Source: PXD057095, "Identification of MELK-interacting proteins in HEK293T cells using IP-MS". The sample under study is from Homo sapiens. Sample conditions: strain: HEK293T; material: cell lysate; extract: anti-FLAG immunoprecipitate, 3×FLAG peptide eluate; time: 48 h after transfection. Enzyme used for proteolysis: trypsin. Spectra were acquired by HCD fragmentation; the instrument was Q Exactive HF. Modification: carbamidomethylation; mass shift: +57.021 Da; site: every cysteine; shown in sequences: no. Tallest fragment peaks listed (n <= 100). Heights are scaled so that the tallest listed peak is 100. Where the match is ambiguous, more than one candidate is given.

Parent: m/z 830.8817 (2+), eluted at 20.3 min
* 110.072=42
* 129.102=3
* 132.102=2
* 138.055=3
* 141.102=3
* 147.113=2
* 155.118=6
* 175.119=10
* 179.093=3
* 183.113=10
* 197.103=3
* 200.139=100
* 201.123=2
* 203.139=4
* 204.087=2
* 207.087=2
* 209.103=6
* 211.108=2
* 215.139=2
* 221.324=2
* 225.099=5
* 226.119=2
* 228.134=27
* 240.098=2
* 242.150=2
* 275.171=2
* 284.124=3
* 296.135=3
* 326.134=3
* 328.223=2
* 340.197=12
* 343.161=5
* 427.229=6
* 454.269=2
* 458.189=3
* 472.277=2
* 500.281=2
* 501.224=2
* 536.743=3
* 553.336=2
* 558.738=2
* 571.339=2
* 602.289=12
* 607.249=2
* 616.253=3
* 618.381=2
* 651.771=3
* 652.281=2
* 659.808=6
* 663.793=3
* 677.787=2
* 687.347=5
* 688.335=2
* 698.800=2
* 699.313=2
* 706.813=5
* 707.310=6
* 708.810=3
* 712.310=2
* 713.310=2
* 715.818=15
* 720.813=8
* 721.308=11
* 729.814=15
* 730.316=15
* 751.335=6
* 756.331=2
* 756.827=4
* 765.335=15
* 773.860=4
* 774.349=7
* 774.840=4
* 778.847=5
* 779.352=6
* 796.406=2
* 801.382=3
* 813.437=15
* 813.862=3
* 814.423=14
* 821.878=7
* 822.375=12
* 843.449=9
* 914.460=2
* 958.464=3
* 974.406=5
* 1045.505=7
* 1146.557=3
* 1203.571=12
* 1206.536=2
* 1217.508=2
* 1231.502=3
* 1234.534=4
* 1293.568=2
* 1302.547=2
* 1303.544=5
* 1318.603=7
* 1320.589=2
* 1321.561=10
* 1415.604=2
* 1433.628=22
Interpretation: NIDDGTSDRPYSHAL
Chance of being right: 99%
Elemental formula: C69H105N21O27
Calculated mass: 1659.7489 Da
Backbone bonds with an ion: 13 of 14
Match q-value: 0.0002
Protein: Large ribosomal subunit protein eL27 (RPL27, P61353)
Position in protein: 28-42
Identified fragments: 110.072 -> H immonium | 132.102 -> y(1) | 197.103 -> int(SH-CO) | 200.139 -> a(2) | 203.139 -> y(2) | 207.087 -> int(SH-H2O) | 209.103 -> int(HA) | 211.108 -> b(2)-NH3 | 225.099 -> int(SH) | 228.134 -> b(2) | 296.135 -> int(SHA) | 326.134 -> b(3)-NH3 | 340.197 -> y(3) | 343.161 -> b(3) | 427.229 -> y(4) | 458.189 -> b(4) | 602.289 -> y(11)²⁺ | 616.253 -> b(6) | 652.281 -> b(12)-H2O²⁺ | 659.808 -> y(12)²⁺ | 687.347 -> y(6) | 708.810 -> y(13)-NH3²⁺ | 720.813 -> b(13)-H2O²⁺ | 721.308 -> b(13)-NH3²⁺ | 729.814 -> b(13)²⁺ | 730.316 -> b(13)²⁺ M+1 | 756.331 -> b(14)-H2O²⁺ | 756.827 -> b(14)-NH3²⁺ | 765.335 -> b(14)²⁺ | 773.860 -> y(14)²⁺ | 821.878 -> p-H2O²⁺ | 822.375 -> p-NH3²⁺ | 843.449 -> y(7) | 958.464 -> y(8) | 974.406 -> b(9) | 1045.505 -> y(9) | 1146.557 -> y(10) | 1203.571 -> y(11) | 1206.536 -> a(11) | 1217.508 -> b(11)-NH3 | 1234.534 -> b(11) | 1293.568 -> a(12) | 1303.544 -> b(12)-H2O | 1318.603 -> y(12) | 1321.561 -> b(12) | 1415.604 -> y(13)-H2O | 1433.628 -> y(13)